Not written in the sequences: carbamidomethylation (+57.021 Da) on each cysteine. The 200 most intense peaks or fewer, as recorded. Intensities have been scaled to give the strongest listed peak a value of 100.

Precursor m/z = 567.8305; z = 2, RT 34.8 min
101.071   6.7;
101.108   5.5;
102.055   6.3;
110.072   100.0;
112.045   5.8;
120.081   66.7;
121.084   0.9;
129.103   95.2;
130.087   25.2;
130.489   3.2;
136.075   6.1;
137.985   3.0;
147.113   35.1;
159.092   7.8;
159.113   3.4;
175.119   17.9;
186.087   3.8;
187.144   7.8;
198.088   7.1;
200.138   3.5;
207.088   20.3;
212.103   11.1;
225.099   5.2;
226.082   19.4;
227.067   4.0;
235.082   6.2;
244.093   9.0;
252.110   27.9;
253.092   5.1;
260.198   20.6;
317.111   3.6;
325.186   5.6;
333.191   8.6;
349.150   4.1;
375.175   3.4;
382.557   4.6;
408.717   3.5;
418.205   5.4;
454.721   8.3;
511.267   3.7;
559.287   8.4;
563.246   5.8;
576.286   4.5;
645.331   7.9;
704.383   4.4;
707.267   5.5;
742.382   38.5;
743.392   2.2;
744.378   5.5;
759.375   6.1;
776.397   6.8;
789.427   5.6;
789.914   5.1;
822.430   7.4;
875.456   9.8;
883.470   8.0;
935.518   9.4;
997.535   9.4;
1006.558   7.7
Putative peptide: KALDNSFVIK
Confidence: confident
Other possibilities: none
Theoretical neutral mass: 1133.6445 Da; Precursor mass error: +1.8 ppm; Share of listed intensity explained: 41%; Backbone bonds with an ion: 6 of 9; Observed mass: 1133.646 Da
Fragment matches: 129.10 y1-18, 120.08 immonium F, 147.11 y1, 130.09 y1-17, 260.20 y2, 875.46 b8, 935.52 y8, 1006.56 y9, 822.43 y7, 776.40 b7, 759.38 b7-17, 101.11 a1, 349.15 NSF internal, 317.11 DNS internal, 200.14 b2, 121.08 immonium F 13C

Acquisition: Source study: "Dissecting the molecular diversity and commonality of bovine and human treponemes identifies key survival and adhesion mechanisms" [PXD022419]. The sample: organism: Treponema pedis; material: cell pellet. Proteins were digested with trypsin. Which instrument? Q Exactive.